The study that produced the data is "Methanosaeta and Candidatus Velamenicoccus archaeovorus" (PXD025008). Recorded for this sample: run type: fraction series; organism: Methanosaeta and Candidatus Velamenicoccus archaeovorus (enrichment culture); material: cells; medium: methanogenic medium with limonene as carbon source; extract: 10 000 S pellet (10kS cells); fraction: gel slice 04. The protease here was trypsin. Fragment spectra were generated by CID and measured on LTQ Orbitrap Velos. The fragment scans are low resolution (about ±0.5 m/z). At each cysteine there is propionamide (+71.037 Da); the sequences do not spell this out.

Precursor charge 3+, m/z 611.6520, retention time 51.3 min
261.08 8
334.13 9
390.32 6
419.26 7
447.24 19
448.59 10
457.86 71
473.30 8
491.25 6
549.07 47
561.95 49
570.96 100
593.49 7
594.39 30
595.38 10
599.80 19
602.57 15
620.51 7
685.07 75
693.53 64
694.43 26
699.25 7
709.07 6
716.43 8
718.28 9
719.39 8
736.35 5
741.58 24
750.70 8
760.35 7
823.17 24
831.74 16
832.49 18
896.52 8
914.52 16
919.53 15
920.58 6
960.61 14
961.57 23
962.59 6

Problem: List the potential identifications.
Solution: VAYIFVPEPTDQPTQK, 99%

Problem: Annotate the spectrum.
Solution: 570.96 = y10^2+; 685.07 = y12-H2O^2+; 457.86 = y8^2+; 693.53 = b6; 561.95 = y10-H2O^2+; 594.39 = b5; 694.43 = b6 M+1; 823.17 = y14-H2O^2+; 741.58 = y13-H2O^2+; 447.24 = b4; 914.52 = y8; 919.53 = b8; 595.38 = b5 M+1; 334.13 = b3; 473.30 = y4; 716.43 = y6; 750.70 = y13^2+; 896.52 = y8-H2O; 620.51 = y11^2+; 920.58 = b8 M+1